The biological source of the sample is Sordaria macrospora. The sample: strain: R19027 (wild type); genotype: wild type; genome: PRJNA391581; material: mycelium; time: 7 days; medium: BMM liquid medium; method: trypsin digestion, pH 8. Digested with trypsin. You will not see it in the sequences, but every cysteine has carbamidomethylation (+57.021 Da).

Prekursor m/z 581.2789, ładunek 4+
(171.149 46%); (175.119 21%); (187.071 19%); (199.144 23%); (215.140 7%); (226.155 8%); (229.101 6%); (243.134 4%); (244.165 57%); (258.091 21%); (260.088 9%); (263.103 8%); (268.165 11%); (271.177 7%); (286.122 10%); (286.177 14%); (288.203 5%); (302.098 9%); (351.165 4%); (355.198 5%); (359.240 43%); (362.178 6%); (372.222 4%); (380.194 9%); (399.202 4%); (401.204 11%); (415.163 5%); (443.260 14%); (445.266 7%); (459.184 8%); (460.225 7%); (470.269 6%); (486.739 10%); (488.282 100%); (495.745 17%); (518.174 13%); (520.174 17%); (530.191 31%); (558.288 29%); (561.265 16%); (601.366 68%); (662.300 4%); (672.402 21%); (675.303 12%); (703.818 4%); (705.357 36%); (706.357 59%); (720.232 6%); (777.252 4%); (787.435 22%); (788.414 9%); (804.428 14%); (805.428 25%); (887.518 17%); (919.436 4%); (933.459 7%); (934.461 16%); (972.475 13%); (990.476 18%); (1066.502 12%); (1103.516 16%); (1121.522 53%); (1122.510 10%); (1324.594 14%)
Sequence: EIHLGTHMAMPMGEDALEALR
How sure: firm
Modified residues: none
Elemental formula: C98H160N28O31S3
Calculated monoisotopic mass: 2321.0966 Da
Precursor mass error: -4.4 ppm
Matched intensity: 51%
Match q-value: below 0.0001
Protein: Twinfilin (SMACR_05307, A0A8S8ZSN1)
Precursor neutral mass: 2321.086 Da
Order not shown by the fragments: E1-I2, L4-M8, P11-M12
Peak assignments: y1 = 175.119, int(GE) = 187.071, a2 = 215.140, int(MP) = 229.101, b2 = 243.134, y2-NH3 = 271.177, int(PMG) = 286.122, y2 = 288.203, int(GED) = 302.098, y3 = 359.240, b3-H2O = 362.178, b3 = 380.194, int(PMGE) = 415.163, b8 2+ = 460.225, y4-H2O = 470.269, b9-H2O 2+ = 486.739, y4 = 488.282, b9 2+ = 495.745, int(PMGED) = 530.191, b10 2+ = 561.265, y5 = 601.366, y6 = 672.402, b12 2+ = 675.303, b13 2+ = 703.818, y7 = 787.435, b8 = 919.436, b9-H2O = 972.475, b9 = 990.476, b10-H2O = 1103.516, b10 = 1121.522
Probably mixed in: VVSMPCMEVFDAQPK (3+), giving b2 = 199.144, y2 = 244.165, b3 = 286.177, y3 = 372.222, y4 = 443.260, y5 = 558.288, y6 = 705.357, y7 = 804.428